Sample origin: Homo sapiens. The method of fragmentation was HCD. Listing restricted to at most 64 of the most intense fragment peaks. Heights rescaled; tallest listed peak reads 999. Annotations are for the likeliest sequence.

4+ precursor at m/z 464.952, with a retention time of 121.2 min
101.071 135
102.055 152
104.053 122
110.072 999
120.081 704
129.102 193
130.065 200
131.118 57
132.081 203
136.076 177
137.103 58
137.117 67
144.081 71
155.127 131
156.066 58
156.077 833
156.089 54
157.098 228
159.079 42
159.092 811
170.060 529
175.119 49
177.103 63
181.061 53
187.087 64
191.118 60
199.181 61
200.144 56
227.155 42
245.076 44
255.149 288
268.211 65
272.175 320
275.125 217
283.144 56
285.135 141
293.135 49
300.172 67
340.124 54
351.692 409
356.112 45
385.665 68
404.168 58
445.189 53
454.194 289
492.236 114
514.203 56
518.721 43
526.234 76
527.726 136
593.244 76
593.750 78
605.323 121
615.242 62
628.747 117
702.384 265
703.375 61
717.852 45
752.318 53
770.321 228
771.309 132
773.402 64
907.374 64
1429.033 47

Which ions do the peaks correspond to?
y1 +H (156.077), y2 +H (293.135), y6 (770.321), y6^2 (385.665), y7 +H (907.374), y7^2 (454.194), y8^2 +F (527.726), y9^2 +M (593.244), b2 +WL (300.172), y2-18 (275.125), y3-17 (404.168), y6-18 (752.318), y7-18^2 (445.189), y8-18^2 (518.721), b4-17 (526.234), a2 (272.175), int(DE) (245.076), int(FH) (285.135), int(HSD) (340.124), Imm-Q (101.071), Imm-E (102.055), Imm-M (104.053), Imm-H (110.072), Imm-F (120.081), Imm-W (159.092), y9^2 13C (593.750)

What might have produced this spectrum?
WLQDEMFHSDFQHH
Est. probability: 99%

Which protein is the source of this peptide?
Cytoskeleton-associated protein 5 (CKAP5, Q14008), residues 1207 to 1220.

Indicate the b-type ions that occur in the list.
b2.

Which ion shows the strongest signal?
Identity of m/z 110.072: Imm-H - the immonium ion of histidine.